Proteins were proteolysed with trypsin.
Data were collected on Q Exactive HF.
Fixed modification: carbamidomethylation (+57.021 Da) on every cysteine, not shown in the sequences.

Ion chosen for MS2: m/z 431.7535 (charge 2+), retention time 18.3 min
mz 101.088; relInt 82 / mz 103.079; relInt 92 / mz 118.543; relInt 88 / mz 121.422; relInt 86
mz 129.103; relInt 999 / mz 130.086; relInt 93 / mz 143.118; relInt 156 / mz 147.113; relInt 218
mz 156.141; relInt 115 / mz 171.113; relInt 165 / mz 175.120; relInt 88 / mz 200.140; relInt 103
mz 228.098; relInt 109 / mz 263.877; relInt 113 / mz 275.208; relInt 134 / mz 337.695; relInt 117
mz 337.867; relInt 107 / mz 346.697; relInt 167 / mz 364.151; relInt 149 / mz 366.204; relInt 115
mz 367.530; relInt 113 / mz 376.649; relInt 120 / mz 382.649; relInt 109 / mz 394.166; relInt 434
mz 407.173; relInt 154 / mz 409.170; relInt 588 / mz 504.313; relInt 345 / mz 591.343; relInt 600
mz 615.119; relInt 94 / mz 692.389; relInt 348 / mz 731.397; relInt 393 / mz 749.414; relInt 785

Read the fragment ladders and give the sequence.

Charge 2+ and m/z 431.7535 put the neutral mass of the precursor at 861.492 Da.

The y series is read from the C-terminus and starts from water plus a proton (19.018):
y1 147.113: +128.095 = K
y2 275.208: +128.095 = K
y? 504.313: +229.105 = a gap that could be Q + T
y? 591.343: +87.030 = S
y? 692.389: +101.046 = T
y? 749.414: +57.025 = G
Last y ion to whole peptide (MH+): 113.09 = L/I

That gives LGTS<gap 229.105>KK; these steps do not settle the rest. Any L could be I.

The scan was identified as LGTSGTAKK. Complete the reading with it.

- GTA: calculated 229.106, observed 229.105
The whole peptide comes to 861.492 Da, against 861.492 measured.

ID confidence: 0.99
Peak identities: 129.103 (y1-H2O), 130.086 (y1-NH3), 143.118 (a2), 147.113 (y1), 171.113 (b2), 200.140 (internal AK), 275.208 (y2), 337.695 (y7-H2O(2+)), 346.697 (y7(2+)), 366.204 (y8-H2O(2+)), 504.313 (y5), 591.343 (y6), 692.389 (y7), 731.397 (y8-H2O), 749.414 (y8)